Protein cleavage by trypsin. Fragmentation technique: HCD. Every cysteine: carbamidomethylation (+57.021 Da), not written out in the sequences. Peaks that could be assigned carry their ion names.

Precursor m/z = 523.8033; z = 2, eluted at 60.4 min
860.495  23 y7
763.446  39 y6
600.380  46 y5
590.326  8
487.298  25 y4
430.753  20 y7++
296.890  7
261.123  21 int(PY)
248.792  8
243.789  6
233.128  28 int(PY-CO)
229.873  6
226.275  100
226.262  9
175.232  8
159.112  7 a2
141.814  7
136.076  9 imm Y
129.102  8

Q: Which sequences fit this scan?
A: VSPYIAQLR 0.99

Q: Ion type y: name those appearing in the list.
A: y4, y5, y6 and y7.